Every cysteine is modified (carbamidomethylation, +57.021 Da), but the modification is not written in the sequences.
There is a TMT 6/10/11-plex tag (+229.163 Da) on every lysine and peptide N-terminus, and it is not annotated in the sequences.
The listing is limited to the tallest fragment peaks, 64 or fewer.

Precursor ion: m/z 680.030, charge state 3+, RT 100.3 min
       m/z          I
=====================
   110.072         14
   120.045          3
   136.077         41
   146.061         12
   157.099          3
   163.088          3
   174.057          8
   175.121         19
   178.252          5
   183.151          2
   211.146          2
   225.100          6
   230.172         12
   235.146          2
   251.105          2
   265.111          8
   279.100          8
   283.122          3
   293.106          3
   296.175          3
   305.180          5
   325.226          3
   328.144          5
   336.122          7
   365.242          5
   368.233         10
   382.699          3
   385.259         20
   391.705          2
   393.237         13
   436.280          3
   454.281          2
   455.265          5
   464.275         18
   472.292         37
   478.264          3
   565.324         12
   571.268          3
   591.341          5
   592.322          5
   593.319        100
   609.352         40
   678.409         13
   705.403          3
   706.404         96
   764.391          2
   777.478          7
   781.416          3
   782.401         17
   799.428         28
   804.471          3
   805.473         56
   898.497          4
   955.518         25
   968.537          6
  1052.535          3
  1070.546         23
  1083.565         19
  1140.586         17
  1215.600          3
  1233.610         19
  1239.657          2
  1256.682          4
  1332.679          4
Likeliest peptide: YAELVYDGVW[Trp->Kynurenin]HSPLR
ID confidence: fairly confident
Modified residues: oxidation to kynurenine on W10
Chemical formula: C92[13C]4H141N22[15N]O26
Calculated monoisotopic mass: 2037.0523 Da
Matched intensity: 92%
Backbone bonds with an ion: 13 of 14
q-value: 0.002
Source protein: Argininosuccinate synthase (argG, B8FWX2)
Ion assignments:
  175.12 y1
  385.26 y3
  472.29 y4
  609.35 y5
  305.18 y5^2+
  799.43 y6
  898.50 y7
  955.52 y8
  478.26 y8^2+
  1070.55 y9
  1233.61 y10
  1332.68 y11
  393.24 b1
  464.28 b2
  593.32 b3
  706.40 b4
  805.47 b5
  968.54 b6
  1083.57 b7
  1140.59 b8
  1239.66 b9
  368.23 y3-NH3
  454.28 y4-H2O
  455.27 y4-NH3
  591.34 y5-H2O
  592.32 y5-NH3
  296.18 y5-H2O^2+
  781.42 y6-H2O
  782.40 y6-NH3
  391.71 y6-NH3^2+
  1052.54 y9-H2O
  1215.60 y10-H2O
  365.24 a1
  436.28 a2
  565.32 a3
  678.41 a4
  777.48 a5
  157.10 internal GV
  183.15 internal PL-CO
  211.15 internal PL
  225.10 internal HS
  251.11 internal YD-CO
  279.10 internal YD
  328.14 internal W[Trp->Kynurenin]H
  336.12 internal YDG
  110.07 H immonium
  136.08 Y immonium
  230.17 whole tag

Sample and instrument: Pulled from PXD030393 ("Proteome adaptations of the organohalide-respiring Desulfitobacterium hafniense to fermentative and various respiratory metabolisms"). The sample originates from Desulfitobacterium hafniense DCB-2. Recorded for this sample: strain: DCB-2; material: cells; extract: OFF-Gel peptide fraction; fraction: 05. Protease used: trypsin. Instrument: Orbitrap Fusion Lumos (fragmentation by HCD).